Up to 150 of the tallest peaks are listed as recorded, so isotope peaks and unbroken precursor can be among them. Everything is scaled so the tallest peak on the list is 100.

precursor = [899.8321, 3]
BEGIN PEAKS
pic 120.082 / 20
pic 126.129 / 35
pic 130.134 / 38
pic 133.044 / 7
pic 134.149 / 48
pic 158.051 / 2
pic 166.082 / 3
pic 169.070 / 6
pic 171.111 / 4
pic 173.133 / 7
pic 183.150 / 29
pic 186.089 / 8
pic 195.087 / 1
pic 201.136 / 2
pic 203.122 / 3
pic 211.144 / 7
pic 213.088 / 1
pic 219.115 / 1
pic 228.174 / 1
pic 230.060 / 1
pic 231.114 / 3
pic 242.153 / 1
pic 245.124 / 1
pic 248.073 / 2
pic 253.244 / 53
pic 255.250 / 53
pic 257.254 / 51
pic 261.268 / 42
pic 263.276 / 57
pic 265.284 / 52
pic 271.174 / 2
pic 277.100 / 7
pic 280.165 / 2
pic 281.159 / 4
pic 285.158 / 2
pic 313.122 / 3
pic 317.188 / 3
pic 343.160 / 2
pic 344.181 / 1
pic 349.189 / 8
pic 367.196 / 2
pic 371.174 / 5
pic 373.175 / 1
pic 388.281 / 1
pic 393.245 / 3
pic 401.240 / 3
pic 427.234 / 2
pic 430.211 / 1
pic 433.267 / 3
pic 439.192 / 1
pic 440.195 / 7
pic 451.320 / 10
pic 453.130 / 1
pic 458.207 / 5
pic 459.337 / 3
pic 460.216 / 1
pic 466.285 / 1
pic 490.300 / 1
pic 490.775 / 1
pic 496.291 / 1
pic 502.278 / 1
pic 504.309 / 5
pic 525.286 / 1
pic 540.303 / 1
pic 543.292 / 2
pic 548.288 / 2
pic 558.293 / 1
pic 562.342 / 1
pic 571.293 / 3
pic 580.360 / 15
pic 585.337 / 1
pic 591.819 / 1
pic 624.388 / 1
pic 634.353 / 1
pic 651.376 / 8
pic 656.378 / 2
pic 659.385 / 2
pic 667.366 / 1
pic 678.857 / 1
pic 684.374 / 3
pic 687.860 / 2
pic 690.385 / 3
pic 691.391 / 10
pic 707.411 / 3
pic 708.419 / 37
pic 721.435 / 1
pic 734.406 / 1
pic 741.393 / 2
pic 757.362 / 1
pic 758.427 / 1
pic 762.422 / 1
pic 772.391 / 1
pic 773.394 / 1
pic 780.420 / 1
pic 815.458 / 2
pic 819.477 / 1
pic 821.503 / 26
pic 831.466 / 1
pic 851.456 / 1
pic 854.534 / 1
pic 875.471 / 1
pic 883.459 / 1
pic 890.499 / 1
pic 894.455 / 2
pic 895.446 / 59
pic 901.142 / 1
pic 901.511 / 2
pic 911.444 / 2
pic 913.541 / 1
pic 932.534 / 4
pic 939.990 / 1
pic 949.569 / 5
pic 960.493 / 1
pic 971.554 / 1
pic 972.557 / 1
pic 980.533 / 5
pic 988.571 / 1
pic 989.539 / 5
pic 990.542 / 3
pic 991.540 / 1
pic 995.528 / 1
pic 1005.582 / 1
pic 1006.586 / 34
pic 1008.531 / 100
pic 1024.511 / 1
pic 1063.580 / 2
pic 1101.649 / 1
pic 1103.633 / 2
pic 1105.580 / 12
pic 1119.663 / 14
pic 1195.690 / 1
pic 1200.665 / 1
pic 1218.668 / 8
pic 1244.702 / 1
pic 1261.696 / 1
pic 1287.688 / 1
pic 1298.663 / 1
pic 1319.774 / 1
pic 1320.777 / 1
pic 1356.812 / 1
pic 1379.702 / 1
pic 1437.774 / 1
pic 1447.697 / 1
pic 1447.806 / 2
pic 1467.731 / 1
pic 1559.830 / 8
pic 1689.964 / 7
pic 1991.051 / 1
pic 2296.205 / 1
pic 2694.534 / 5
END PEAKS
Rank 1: [TMTpro]-QAFEDIPLC[Carbamidomethyl]SILGQIQEK[TMTpro]
Conf.: 0.99
Close rivals: none
Modifications: a TMTpro tag on the N-terminus, carbamidomethylation on C9 and a TMTpro tag on K18
Calculated mass: 2696.4704 Da
Error: +1.5 ppm
Backbone bonds with an ion: 16 of 17
Protein match: Myb-binding protein 1A isoform X3 (Mybbp1a, A0A9J7GDD4)
Residues: 99-116
Protein's organism: Cricetulus griseus
Measured neutral mass: 2696.474 Da
Peptide ends: one end was not made by the enzyme
Peak annotations: y(1) 451.32 | y(2) 580.36 | y(3) 708.42 | y(4) 821.50 | y(5) 949.57 | y(6) 1006.59 | y(7) 1119.66 | y(9) 1319.77 | y(12) 1689.96 | b(1) 433.27 | b(2) 504.31 | b(3) 651.38 | b(4) 780.42 | b(5) 895.45 | b(6) 1008.53 | b(7) 1105.58 | b(8) 1218.67 | y(3)-NH3 691.39 | y(5)-NH3 932.53 | y(5)-H2O^2 466.29 | y(6)-H2O 988.57 | y(7)-H2O 1101.65 | b(3)-NH3 634.35 | b(8)-H2O 1200.67 | a(6) 980.53 | int(LG) 171.11 | int(IP-CO) 183.15 | int(GQ) 186.09 | int(IP) 211.14 | int(PLC[Carbamidomethyl]) 371.17 | int(PLC[Carbamidomethyl]S) 458.21 | int(PLC[Carbamidomethyl]SI) 571.29 | int(PLC[Carbamidomethyl]SIL) 684.37 | immonium F 120.08 | immonium C(cam) 133.04 | reporter 126.13 | reporter 130.13 | reporter 134.15 | y(9) 13C 1320.78

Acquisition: Species of origin: Cricetulus griseus. The sample: run type: fraction series; strain: CHO-K1 GS; material: cells; extract: tryptic peptides, high pH reversed-phase fraction; fraction: fraction 3. Digest: trypsin. Acquisition instrument: timsTOF Pro.